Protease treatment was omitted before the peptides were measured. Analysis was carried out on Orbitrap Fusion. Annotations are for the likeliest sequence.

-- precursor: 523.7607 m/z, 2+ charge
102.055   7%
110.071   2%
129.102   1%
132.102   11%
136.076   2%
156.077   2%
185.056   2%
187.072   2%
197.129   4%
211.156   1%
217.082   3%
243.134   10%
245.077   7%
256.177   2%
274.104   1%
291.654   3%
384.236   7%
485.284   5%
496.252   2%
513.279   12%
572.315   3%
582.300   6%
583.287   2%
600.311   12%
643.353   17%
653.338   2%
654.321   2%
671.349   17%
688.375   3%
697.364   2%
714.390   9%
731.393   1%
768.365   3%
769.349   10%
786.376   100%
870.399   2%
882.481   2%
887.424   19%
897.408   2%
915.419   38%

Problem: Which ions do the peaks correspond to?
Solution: 132.102 [y1] | 256.177 [b2] | 384.236 [b3] | 513.279 [b4] | 600.311 [b5] | 671.349 [b6] | 786.376 [b7] | 915.419 [b8] | 243.134 [y2-H2O] | 496.252 [b4-NH3] | 582.300 [b5-H2O] | 583.287 [b5-NH3] | 291.654 [b5-H2O++] | 653.338 [b6-H2O] | 654.321 [b6-NH3] | 768.365 [b7-H2O] | 769.349 [b7-NH3] | 897.408 [b8-H2O] | 485.284 [a4] | 572.315 [a5] | 643.353 [a6] | 887.424 [a8] | 187.072 [int(AD)] | 217.082 [int(ES)] | 245.077 [int(DE)] | 274.104 [int(SAD)] | 102.055 [immonium E]

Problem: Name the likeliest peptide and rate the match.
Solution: {"RVQESADEL": "confident"}

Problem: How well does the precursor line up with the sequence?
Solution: Taking 523.7593 as the calculated m/z, the error equals +2.7 ppm.

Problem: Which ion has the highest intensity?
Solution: m/z 786.376, ion b7, the first 7 residues (RVQESAD), charge 1+.